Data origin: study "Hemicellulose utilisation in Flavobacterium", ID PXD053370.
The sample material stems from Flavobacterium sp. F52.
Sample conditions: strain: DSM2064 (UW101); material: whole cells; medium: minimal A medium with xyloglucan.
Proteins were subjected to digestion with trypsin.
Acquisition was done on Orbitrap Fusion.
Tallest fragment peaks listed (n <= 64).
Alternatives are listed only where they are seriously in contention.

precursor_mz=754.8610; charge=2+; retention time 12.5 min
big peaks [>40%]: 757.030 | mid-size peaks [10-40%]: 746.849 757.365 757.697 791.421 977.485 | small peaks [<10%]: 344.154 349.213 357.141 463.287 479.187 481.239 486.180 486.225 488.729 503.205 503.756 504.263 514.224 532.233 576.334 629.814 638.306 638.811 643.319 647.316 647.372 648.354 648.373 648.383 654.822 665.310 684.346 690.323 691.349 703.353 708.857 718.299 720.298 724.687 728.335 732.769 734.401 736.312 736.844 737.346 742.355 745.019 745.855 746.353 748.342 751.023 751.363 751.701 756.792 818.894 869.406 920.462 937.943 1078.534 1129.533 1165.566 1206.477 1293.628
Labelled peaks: y10+ at 977.485 | y8+ at 791.421 | y12+ at 1165.566 | y11+ at 1078.534 | y13++ at 647.316 | b5-H2O+ at 514.224 | y13+ at 1293.628 | precursor-NH3++ at 746.353 | b5+ at 532.233 | y7+ at 734.401 | y13-NH3++ at 638.811 | y9+ at 920.462 | y13-H2O++ at 638.306 | precursor-H2O++ at 745.855 | y3+ at 349.213 | y6+ at 647.372 | b7+ at 718.299 | b3+ at 344.154 | y5+ at 576.334
Sequence: SQQSTGEGSANLTTK [0.99]
Mods: none
Elemental formula: C59H101N19O27
Calculated monoisotopic mass: 1507.7114 Da
Explained intensity: 30%
Measured neutral mass: 1507.707 Da
Order taken from the database: S1-Q2, N11-L12, T13-K15